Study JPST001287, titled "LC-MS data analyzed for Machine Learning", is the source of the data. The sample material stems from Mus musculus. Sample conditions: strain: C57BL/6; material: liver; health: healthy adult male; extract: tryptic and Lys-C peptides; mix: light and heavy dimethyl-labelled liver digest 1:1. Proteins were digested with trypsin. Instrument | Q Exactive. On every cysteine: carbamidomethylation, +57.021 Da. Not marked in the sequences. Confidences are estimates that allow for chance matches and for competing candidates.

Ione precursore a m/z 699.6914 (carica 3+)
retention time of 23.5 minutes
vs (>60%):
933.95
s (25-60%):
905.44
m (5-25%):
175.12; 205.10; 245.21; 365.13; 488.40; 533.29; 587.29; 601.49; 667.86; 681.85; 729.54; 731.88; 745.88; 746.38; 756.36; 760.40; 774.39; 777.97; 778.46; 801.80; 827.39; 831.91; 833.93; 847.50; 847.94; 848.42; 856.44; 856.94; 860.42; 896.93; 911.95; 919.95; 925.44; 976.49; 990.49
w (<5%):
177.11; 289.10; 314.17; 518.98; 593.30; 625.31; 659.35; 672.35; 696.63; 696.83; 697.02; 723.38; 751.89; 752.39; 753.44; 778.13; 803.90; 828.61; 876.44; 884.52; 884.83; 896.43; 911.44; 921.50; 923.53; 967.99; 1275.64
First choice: FGCQVAGK(me2)K(me2)CGLQGFDGIV (0.80); or anything else (0.20)
Neutral mass: 2096.052 Da
Assignments: [(365.13, "b3"), (876.44, "b8"), (625.31, "b11(2+)"), (681.85, "b12(2+)"), (745.88, "b13(2+)"), (774.39, "b14(2+)"), (905.44, "b16(2+)"), (933.95, "b17(2+)"), (990.49, "b18(2+)"), (896.43, "b16-H2O(2+)"), (896.93, "b16-NH3(2+)"), (925.44, "b17-NH3(2+)"), (746.38, "b13(2+)+i")]